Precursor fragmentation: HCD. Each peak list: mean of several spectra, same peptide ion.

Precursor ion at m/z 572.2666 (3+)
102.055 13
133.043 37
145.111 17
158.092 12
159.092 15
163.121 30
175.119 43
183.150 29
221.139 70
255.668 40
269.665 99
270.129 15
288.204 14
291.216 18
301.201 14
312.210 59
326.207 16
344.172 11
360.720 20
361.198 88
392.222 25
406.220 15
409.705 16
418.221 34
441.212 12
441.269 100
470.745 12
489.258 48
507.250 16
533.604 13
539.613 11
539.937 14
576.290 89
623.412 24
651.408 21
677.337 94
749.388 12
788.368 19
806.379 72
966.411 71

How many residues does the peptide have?
Residue count: 13.

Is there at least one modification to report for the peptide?
Yes, report an iTRAQ 4-plex tag on the N-terminus, phosphorylation on S3 and carbamidomethylation on C6.

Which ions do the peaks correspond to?
y1 +R at 175.119, y2 +W at 361.198, y3 +G at 418.221, y4 +A at 489.258, y5 +S at 576.290, y6 +T at 677.337, y7 +E at 806.379, y8 +C(+57.02) at 966.411, b3 2+ +(+144.10)-RAS(+79.97) at 270.129, b5 +PL at 749.388, y1-NH3 at 158.092, y2-NH3 at 344.172, y7-H2O at 788.368, b3-H3PO4 at 441.269, b3-H3PO4 2+ at 221.139, b4-H3PO4 2+ at 269.665, b5-H3PO4 at 651.408, b5-H3PO4 2+ at 326.207, b6-H3PO4 2+ at 406.220, b7-H3PO4 2+ at 470.745, p-H3PO4 3+ at 539.613, Imm-E at 102.055, Imm-C(cam) at 133.043, Imm-W at 159.092, intact tag at 145.111

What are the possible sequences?
(+144.10)-RAS(+79.97)PLC(+57.02)ETSAGWR
Confidence: secure
Competing matches: none